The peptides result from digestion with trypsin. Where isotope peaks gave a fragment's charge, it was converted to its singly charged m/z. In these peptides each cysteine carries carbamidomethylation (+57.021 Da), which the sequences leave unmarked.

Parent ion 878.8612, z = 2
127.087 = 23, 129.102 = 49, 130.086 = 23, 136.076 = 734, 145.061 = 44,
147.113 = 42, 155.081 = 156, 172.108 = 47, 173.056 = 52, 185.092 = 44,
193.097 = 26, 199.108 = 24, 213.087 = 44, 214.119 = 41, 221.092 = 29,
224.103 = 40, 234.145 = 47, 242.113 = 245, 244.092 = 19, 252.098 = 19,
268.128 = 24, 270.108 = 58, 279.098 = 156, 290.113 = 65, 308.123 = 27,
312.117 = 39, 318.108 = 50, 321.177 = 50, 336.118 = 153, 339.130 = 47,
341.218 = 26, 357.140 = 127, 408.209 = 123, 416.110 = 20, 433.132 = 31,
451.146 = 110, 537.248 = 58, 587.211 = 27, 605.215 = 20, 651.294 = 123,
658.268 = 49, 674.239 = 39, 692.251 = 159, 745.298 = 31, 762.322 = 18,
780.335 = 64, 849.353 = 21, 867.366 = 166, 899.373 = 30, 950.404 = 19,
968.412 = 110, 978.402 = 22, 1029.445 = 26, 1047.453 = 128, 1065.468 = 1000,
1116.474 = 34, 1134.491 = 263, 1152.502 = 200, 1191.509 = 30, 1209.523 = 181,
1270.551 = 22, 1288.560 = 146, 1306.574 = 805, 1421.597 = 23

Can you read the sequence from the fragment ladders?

The 2+ precursor at m/z 878.8612 corresponds to a neutral mass of 1755.708 Da.

The y series goes from the C-terminus, and its starting value is water plus a proton (19.018):
y1 147.113: +128.095 = K
y2 234.145: +87.032 = S
y3 321.177: +87.032 = S
y4 408.209: +87.032 = S
y5 537.248: +129.039 = E
y6 651.294: +114.046 = N
y7 780.335: +129.041 = E
y8 867.366: +87.031 = S
y9 968.412: +101.046 = T
y10 1065.468: +97.056 = P
y11 1152.502: +87.034 = S
y12 1209.523: +57.021 = G
y13 1306.574: +97.051 = P
y14 1421.597: +115.023 = D
Mass difference, last y ion to MH+: 335.12 = a gap (residues unknown)

b ions read from the N-terminal end; the starting point is a proton (1.007):
b2 173.056: +172.049 = a gap (could be D + G, in either order)
b3 336.118: +163.062 = Y
b4 451.146: +115.028 = D
b6 605.215: +154.069 = a gap (could be G + P, in either order)
b7 692.251: +87.036 = S

Result: <gap 172.049>YDPGSPTSENESSSK, incomplete where a mass is shown.

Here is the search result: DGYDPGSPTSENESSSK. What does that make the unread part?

Gap 172.049 -> DG (172.048)
Whole peptide: calculated 1755.707 Da, measured 1755.708.

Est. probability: 99%
Peak labels: 127.087 = int(PG-CO), 129.102 = y1-H2O, 130.086 = y1-NH3, 136.076 = imm. Y, 145.061 = a2, 147.113 = y1, 155.081 = int(PG), 173.056 = b2, 185.092 = int(SP), 193.097 = int(GY-CO), 199.108 = int(PT), 213.087 = int(DP), 221.092 = int(GY), 224.103 = int(PGS-H2O), 234.145 = y2, 242.113 = int(PGS), 244.092 = int(EN), 270.108 = int(DPG), 279.098 = int(YD), 308.123 = a3, 318.108 = b3-H2O, 321.177 = y3, 336.118 = b3, 357.140 = int(DPGS), 408.209 = y4, 433.132 = b4-H2O, 451.146 = b4, 537.248 = y5, 587.211 = b6-H2O, 605.215 = b6, 651.294 = y6, 658.268 = int(PTSENE), 674.239 = b7-H2O, 692.251 = b7, 762.322 = y7-H2O, 780.335 = y7, 849.353 = y8-H2O, 867.366 = y8, 950.404 = y9-H2O, 968.412 = y9, 1047.453 = y10-H2O, 1065.468 = y10, 1134.491 = y11-H2O, 1152.502 = y11, 1191.509 = y12-H2O, 1209.523 = y12, 1288.560 = y13-H2O, 1306.574 = y13, 1421.597 = y14